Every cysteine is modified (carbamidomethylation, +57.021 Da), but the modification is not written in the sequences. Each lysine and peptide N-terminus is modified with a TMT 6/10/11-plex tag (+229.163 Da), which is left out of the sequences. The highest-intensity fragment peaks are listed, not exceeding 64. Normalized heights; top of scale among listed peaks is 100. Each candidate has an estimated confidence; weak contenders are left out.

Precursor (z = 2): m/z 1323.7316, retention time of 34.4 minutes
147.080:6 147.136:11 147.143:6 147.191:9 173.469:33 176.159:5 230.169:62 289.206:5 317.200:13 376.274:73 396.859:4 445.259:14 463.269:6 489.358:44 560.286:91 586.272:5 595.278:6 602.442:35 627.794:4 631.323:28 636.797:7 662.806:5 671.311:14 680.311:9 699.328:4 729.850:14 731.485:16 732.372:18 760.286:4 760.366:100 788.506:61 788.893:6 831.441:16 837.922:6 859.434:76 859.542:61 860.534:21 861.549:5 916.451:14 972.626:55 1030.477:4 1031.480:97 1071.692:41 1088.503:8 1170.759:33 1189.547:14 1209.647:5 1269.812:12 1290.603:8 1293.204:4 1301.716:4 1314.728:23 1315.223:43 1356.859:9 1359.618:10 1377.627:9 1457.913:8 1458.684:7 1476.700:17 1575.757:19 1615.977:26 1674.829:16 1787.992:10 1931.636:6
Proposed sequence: SQDAEVGDGTTSVVVLAGEILK (confident)
Modified residues: only the fixed ones | Error: -1.6 ppm | Intensity explained: 83% | Bonds covered: 21 of 21 | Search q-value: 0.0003
Peak annotations: b5 at 760.366, b8 at 1031.480, b3 at 560.286, b6 at 859.434, y1 at 376.274, cleaved tag at 230.169, y6 at 859.542, y5 at 788.506, y7 at 972.626, y2 at 489.358, prec-NH3^2 at 1315.223, y8 at 1071.692, y3 at 602.442, y9 at 1170.759, b4 at 631.323, y14 at 1615.977, prec-H2O^2 at 1314.728, b14 at 1575.757, a5 at 732.372, b13 at 1476.700, a6 at 831.441, y4 at 731.485, b15 at 1674.829, b2 at 445.259, b7 at 916.451, b10 at 1189.547, b1 at 317.200, b12-H2O at 1359.618, y11 at 1356.859, b12 at 1377.627, b9 at 1088.503, y12 at 1457.913, b11 at 1290.603, b13-H2O at 1458.684, a1 at 289.206

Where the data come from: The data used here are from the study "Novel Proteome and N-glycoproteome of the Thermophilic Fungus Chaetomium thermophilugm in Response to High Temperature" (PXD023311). Sample species: Thermochaetoides thermophila. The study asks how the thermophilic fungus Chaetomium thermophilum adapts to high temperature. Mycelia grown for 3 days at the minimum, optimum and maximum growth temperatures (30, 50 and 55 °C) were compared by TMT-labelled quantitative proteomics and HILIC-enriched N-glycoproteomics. Sample details: strain: CGMCC 3.17990; material: mycelium; medium: CCM medium; time: 3 days growth; temperature: 30, 50 and 55 °C mixed in one TMT set; fraction: 13. Proteolysis: trypsin. The mass spectrometer used was Q Exactive Plus, with HCD as the fragmentation method.